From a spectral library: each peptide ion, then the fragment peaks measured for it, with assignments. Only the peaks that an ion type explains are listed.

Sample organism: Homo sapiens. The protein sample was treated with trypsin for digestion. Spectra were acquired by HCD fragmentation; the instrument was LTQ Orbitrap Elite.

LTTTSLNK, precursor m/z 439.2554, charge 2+
- 129.103|63 (y1-H2O)
- 130.087|26 (y1-NH3)
- 147.113|28 (y1)
- 187.145|100 (a2)
- 197.129|26 (b2-H2O)
- 215.140|41 (b2)
- 244.129|16 (y2-NH3)
- 261.157|54 (y2)
- 374.240|18 (y3)
- 461.273|27 (y4)
- 562.322|27 (y5)
- 663.368|45 (y6)
- 764.415|28 (y7)
Confidence: 0.99

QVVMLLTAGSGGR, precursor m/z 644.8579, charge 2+
- 175.120|39 (y1)
- 187.145|28 (int. LT-CO)
- 197.129|16 (int. LT-H2O)
- 200.140|92 (a2)
- 210.124|36 (b2-H2O)
- 215.140|19 (int. LT)
- 228.135|48 (b2)
- 309.192|30 (b3-H2O)
- 310.177|36 (b3-NH3)
- 327.204|28 (b3)
- 433.217|20 (y5)
- 440.233|14 (b4-H2O)
- 441.217|20 (b4-NH3)
- 504.255|28 (y6)
- 605.301|81 (y7)
- 718.385|82 (y8)
- 831.472|61 (y9)
- 962.511|72 (y10)
- 1061.581|100 (y11)
Confidence: 0.99